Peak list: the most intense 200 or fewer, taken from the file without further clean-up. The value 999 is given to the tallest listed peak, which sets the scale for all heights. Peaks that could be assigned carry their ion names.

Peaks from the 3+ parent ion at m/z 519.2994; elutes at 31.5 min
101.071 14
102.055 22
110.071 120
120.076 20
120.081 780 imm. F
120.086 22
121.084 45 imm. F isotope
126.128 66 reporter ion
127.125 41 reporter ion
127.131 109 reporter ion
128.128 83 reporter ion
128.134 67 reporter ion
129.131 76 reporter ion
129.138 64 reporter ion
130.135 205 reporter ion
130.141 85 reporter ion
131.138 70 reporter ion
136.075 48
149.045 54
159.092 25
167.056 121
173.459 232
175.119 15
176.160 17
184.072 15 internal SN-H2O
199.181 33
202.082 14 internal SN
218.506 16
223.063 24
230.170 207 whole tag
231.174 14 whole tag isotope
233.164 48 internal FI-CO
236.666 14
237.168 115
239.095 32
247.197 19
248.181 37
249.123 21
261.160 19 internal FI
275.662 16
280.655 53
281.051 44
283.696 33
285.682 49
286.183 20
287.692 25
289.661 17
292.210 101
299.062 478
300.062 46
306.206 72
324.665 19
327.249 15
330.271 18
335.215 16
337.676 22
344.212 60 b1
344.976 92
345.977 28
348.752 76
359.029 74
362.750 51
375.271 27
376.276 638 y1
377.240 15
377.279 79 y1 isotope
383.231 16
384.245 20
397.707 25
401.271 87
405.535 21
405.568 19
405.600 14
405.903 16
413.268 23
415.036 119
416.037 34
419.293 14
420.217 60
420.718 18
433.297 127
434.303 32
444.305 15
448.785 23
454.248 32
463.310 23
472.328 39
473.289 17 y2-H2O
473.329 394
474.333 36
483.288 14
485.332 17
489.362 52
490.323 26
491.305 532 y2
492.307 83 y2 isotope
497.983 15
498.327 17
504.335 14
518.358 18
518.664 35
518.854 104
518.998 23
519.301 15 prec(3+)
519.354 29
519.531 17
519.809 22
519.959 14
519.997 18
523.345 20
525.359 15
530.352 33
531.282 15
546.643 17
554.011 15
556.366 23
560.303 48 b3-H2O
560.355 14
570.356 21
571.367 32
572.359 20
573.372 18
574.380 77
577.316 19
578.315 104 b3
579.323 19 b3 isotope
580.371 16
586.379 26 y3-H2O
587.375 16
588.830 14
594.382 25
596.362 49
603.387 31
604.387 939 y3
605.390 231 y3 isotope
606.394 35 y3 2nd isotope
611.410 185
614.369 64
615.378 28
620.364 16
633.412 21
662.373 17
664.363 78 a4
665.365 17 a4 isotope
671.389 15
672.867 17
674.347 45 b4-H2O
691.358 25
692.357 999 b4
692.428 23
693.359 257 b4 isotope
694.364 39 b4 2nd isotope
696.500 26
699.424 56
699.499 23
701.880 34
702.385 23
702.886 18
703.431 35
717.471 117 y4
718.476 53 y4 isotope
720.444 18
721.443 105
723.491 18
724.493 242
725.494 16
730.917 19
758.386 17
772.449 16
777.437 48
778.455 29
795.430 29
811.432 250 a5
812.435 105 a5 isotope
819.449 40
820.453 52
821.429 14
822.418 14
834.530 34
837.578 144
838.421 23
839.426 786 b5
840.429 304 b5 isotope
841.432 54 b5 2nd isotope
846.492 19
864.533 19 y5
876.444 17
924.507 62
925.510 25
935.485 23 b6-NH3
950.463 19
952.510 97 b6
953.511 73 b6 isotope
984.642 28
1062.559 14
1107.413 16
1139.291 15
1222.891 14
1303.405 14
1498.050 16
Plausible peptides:
#1 (tmt)-NFSNFILDK(tmt) - 0.99
Calculated monoisotopic mass: 1554.8812 Da
Backbone bonds with an ion: 7 of 8
Protein: Cytochrome P450 1B1 (CYP1B1, Q16678)
Location: 267-275
Observed mass: 1554.876 Da

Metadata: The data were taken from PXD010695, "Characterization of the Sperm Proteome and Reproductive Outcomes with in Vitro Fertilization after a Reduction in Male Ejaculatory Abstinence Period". The sample material stems from Homo sapiens. Sample conditions: material: sperm from semen; clinical group: normal. Proteolysis: trypsin. The peptide ions were fragmented by HCD; the mass spectrometer was Orbitrap Fusion.